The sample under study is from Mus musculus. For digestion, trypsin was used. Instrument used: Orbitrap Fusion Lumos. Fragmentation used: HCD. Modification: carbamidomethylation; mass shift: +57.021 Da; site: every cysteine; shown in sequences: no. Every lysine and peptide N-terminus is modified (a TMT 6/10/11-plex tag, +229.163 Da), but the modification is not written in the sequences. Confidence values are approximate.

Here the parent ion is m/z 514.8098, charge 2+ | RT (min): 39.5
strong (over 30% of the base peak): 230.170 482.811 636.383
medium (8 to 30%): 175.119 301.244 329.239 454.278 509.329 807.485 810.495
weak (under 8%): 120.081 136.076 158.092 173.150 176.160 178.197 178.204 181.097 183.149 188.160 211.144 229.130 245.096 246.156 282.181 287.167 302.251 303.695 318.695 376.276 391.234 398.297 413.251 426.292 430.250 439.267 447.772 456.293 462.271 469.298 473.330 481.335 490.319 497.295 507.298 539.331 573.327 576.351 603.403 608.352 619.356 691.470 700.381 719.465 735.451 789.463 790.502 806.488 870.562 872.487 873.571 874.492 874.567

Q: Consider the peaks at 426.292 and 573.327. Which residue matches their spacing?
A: The distance between the peaks is 147.035, which fits the residue mass of methionine (M) with oxidation, 147.035.

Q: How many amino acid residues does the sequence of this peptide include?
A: A total of 7 residues.

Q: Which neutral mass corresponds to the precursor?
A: 1027.605 Da = 2 × (m/z − 1.00728).

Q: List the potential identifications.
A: VPM[+15.9949]PLAR 98%

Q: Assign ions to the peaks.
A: 158.092 -> y1-NH3, 175.119 -> y1, 229.130 -> y2-NH3, 230.170 -> cleaved tag, 246.156 -> y2, 282.181 -> int(PLA), 301.244 -> a1, 329.239 -> b1, 398.297 -> a2, 426.292 -> b2, 439.267 -> y4-NH3, 456.293 -> y4, 482.811 -> precursor-CH4SO^2, 509.329 -> b3-CH4SO, 539.331 -> y5-CH4SO, 573.327 -> b3, 636.383 -> y6-CH4SO, 700.381 -> y6, 719.465 -> b5-CH4SO, 790.502 -> b6-CH4SO